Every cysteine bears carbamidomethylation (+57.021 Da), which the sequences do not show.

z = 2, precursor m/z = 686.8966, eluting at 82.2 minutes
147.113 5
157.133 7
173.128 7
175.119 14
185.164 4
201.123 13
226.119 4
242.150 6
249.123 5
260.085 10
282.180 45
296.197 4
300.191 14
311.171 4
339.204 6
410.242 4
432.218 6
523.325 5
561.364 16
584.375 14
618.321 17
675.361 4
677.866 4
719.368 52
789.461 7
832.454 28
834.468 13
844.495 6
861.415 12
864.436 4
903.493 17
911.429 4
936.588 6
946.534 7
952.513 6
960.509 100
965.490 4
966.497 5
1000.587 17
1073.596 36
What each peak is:
175.119	y1 +R
432.218	y3 +QQ(deam)
618.321	y5 +SV
719.368	y6 +T
832.454	y7 +I
903.493	y8 +A
960.509	y9 +G
1073.596	y10 +L
201.123	b2 +LS
300.191	b3 +V
282.180	b3-H2O
523.325	b6-H2O
173.128	a2
242.150	int LGA
Likeliest peptide: LSVLGAITSVQQ(deam)R, 55% / LSVLGAITSVQ(deam)QR, 40%
The doubt is over which residue is modified.
Protein: Eukaryotic peptide chain release factor subunit 1 (ETF1, P62495) | Species: Homo sapiens | Measured neutral mass: 1371.779 Da

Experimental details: Derived from Homo sapiens. Experimental condition: strain: NB4; material: cells; medium: RPMI-1640; method: label-free nanoLC-MS/MS, Q Exactive, Top10 HCD. Proteolysis: trypsin. Fragmentation = HCD.